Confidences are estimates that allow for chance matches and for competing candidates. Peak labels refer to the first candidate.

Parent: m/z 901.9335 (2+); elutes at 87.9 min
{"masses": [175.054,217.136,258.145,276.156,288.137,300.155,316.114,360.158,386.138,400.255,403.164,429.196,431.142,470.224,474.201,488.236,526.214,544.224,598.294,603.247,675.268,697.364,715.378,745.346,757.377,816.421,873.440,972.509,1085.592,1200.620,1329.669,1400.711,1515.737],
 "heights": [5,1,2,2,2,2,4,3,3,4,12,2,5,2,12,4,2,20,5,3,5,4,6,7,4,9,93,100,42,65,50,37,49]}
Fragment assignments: 276.156 = y2, 488.236 = y4, 715.378 = y6, 816.421 = y7, 873.440 = y8, 972.509 = y9, 1085.592 = y10, 1200.620 = y11, 1329.669 = y12, 1400.711 = y13, 1515.737 = y14, 175.054 = b1, 288.137 = b2, 403.164 = b3, 474.201 = b4, 603.247 = b5, 258.145 = y2-H2O, 470.224 = y4-H2O, 697.364 = y6-H2O, 300.155 = internal LDA, 316.114 = internal DAE, 429.196 = internal LDAE, 431.142 = internal DAED
Leading candidate: (carb)-MLDAEDIVGTARPDEK
ID confidence: 85%
PTMs: carbamylation on the N-terminus
Precursor mass error: +0.5 ppm
Organism: Homo sapiens
Order not shown by the fragments: A11-R12, P13-D14, E15-K16

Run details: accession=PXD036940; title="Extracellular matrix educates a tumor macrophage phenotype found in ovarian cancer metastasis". The sample was prepared from Homo sapiens. Sample details: clinical group: ovarian cancer metastasis; extract: ECM enrichment, urea solubilization, trypsin digest. The peptides come from proteins digested with trypsin. Data acquired on Q Exactive.